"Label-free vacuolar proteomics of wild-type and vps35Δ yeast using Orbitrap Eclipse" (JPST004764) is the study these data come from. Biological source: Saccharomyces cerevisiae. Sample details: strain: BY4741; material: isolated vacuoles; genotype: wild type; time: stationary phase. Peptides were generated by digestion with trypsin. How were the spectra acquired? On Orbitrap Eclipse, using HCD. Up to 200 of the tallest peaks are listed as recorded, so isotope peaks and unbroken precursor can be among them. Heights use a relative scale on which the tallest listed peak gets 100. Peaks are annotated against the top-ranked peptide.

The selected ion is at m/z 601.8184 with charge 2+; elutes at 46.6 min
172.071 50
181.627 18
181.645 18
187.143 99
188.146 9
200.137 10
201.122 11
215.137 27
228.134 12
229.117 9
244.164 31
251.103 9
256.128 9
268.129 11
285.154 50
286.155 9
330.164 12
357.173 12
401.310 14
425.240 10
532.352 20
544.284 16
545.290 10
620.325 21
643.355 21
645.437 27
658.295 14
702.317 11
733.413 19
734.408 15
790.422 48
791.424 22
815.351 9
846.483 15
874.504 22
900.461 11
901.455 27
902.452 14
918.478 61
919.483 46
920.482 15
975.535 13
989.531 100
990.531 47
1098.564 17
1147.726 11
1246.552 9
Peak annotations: 918.48 y7; 285.15 b3; 172.07 b2; 790.42 y6; 919.48 y7 isotope; 244.16 y2; 901.46 y7-17; 791.42 y6 isotope; 643.36 y5; 544.28 y4; 920.48 y7 2nd isotope; 902.45 y7-17 isotope; 268.13 b3-17; 545.29 y4 isotope; 286.16 b3 isotope
Hits:
* NGIQFVNWPK (0.99)
Modifications: none
Elemental formula: C57H83N15O14
Calculated mass: 1201.6244 Da
Precursor mass error: -1.8 ppm
Matched intensity: 39%
Bond coverage: 6 of 9
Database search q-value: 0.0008
Neutral mass: 1201.622 Da